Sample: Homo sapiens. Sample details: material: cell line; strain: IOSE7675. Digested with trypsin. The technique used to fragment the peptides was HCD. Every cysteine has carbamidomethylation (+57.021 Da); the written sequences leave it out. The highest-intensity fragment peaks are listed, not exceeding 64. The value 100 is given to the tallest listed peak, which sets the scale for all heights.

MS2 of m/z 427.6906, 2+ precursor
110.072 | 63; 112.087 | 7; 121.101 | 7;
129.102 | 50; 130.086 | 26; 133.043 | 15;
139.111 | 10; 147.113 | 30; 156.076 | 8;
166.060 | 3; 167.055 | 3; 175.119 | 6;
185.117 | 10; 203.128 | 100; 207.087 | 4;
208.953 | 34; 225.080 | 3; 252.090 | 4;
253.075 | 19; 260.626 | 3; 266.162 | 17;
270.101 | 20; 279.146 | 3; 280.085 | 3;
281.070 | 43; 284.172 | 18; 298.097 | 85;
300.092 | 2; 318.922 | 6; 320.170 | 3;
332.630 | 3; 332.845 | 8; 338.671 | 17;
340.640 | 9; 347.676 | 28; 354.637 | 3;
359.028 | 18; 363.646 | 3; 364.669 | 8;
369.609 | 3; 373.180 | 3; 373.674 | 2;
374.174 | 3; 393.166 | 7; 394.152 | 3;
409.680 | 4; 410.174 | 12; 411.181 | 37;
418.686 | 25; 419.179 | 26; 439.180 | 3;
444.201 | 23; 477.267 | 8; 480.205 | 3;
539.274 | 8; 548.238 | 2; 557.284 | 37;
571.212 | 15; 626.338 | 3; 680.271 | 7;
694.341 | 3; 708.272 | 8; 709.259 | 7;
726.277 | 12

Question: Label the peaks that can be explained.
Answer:
110.07 → immonium H
129.10 → y1-H2O
130.09 → y1-NH3
133.04 → a1
147.11 → y1
266.16 → y2-H2O
270.10 → a2
279.15 → y4^2
280.09 → b2-H2O
284.17 → y2
298.10 → b2
347.68 → y5^2
354.64 → b5^2
393.17 → b3-H2O
411.18 → b3
418.69 → precursor-H2O^2
419.18 → precursor-NH3^2
444.20 → y3
539.27 → y4-H2O
548.24 → internal HICH
557.28 → y4
571.21 → b4
680.27 → a5
694.34 → y5
708.27 → b5

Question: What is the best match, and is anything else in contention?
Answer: CHICHK
ID confidence: 95%

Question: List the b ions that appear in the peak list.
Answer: b2, b3, b4 and b5.

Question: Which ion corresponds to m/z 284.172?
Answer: You are looking at y2 at m/z 284.172, which corresponds to the last 2 residues (HK), charge 1+.

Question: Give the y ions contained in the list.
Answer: y1, y2, y3, y4 and y5.